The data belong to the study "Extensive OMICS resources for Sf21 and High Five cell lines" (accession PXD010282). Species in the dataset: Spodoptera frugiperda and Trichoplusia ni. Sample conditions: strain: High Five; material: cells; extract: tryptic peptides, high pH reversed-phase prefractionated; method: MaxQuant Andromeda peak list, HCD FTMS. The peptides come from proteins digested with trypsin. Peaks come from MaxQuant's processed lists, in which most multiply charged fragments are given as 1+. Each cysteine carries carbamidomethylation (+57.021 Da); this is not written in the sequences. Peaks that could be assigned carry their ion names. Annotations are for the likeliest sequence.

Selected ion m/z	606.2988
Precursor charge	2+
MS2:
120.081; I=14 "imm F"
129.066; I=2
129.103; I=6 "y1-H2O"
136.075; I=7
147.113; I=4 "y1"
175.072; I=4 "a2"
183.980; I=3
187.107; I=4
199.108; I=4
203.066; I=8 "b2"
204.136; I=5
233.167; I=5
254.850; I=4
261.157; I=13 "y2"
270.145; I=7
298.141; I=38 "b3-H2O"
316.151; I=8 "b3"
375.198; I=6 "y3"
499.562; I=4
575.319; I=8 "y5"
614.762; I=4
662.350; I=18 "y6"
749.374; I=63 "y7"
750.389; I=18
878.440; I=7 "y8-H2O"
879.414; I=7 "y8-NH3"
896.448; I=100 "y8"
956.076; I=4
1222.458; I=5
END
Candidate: DSIFSSSLNNK, high
Elemental formula: C51H82N14O20
Intensity explained: 80%
Cleavages seen: 8 of 10
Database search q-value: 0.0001
Organism: Trichoplusia ni
Precursor neutral mass: 1210.583 Da
Residues whose order the peaks leave open: D1-S2, S7-L8